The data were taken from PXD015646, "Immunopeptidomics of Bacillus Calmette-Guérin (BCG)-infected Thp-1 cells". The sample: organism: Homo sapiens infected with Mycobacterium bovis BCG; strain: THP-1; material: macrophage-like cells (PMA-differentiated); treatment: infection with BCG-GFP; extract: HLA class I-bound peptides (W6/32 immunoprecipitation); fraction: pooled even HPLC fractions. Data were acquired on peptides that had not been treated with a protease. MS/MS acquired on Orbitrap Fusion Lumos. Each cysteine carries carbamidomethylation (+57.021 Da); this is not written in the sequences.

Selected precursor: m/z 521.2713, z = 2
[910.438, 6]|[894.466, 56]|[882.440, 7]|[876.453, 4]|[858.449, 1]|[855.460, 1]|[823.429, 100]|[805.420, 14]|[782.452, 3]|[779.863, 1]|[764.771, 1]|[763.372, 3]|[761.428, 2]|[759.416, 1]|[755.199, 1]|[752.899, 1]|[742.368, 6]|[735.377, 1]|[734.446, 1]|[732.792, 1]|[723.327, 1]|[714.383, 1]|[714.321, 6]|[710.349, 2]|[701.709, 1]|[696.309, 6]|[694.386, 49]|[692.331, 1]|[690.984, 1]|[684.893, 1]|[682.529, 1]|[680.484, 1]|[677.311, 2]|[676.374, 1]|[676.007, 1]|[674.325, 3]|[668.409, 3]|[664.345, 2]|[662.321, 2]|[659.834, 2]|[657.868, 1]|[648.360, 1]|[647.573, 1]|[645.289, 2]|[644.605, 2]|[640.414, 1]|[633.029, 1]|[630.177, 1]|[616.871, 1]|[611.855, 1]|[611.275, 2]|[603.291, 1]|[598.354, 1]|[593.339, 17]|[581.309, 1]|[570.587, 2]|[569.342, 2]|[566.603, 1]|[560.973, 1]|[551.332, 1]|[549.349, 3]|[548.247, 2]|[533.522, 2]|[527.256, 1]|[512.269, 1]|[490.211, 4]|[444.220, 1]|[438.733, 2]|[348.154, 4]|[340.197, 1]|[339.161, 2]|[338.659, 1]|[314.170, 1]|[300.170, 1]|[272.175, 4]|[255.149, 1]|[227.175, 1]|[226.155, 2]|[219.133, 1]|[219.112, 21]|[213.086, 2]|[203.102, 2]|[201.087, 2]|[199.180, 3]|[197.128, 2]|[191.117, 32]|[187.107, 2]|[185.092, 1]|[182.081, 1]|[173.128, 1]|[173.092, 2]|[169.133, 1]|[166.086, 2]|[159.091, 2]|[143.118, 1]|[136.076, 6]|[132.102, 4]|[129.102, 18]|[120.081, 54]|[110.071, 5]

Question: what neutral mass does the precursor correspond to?
1040.528 Da; that is (m/z − 1.00728) times 2.

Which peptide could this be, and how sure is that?
FAETGRTFL
Conf.: 99%

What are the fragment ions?
y(7)+ 823.429, y(8)+ 894.466, imm F 120.081, y(6)+ 694.386, a(2)+ 191.117, b(2)+ 219.112, y(5)+ 593.339, y(7)-H2O+ 805.420, a(8)+ 882.440, b(8)+ 910.438, y(8)-H2O+ 876.453, y(1)+ 132.102, b(3)+ 348.154, b(7)+ 763.372, internal AE 201.087, y(8)-H2O++ 438.733, b(6)+ 662.321, internal AE-CO 173.092, y(6)-H2O+ 676.374, a(7)+ 735.377, precursor-H2O++ 512.269, internal ETGR 444.220

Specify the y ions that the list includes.
y1, y5, y6, y7 and y8.

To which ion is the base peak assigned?
m/z 823.429: y(7)+, the last 7 residues (ETGRTFL), charge 1+.

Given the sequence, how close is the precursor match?
Theory gives m/z 521.2718; the error is then -1.0 ppm.